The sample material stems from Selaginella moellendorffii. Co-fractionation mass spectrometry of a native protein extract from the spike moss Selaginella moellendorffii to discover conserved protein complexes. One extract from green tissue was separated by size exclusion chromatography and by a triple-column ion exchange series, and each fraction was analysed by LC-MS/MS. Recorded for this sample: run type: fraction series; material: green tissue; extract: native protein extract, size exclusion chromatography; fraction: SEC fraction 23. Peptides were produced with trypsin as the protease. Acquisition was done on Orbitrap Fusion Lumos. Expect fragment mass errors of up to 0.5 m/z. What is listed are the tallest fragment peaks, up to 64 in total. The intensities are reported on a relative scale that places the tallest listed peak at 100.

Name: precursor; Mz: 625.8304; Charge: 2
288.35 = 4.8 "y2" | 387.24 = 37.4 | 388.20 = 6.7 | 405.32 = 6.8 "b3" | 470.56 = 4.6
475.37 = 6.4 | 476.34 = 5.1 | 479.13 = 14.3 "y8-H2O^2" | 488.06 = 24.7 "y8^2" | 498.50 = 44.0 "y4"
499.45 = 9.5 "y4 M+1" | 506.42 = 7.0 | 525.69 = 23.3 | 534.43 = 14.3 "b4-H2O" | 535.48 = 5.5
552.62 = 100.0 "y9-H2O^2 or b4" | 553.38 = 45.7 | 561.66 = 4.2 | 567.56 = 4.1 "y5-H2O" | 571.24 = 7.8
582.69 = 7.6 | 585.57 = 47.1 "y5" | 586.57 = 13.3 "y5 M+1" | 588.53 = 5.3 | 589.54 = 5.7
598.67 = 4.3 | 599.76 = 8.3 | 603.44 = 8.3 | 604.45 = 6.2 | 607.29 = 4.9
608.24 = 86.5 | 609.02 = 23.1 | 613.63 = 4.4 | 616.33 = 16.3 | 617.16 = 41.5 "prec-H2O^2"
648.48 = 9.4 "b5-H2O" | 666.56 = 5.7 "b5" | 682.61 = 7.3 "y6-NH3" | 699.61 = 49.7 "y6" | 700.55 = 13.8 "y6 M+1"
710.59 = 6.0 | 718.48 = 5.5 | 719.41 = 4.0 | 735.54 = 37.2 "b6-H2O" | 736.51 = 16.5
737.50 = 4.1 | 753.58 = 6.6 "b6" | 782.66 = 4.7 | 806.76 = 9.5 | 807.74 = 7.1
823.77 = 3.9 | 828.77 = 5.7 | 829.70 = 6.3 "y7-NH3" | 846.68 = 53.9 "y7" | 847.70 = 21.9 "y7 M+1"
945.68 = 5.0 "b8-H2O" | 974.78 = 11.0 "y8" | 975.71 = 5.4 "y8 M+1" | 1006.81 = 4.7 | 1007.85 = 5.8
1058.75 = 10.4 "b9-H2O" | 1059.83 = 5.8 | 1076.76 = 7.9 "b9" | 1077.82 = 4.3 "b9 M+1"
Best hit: EFQFNSPILR (99%)
Modified residues: none | Elemental formula: C58H87N15O16 | Calculated monoisotopic mass: 1249.6455 Da | Backbone bonds with an ion: 7 of 9 | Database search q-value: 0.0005 | Measured neutral mass: 1249.646 Da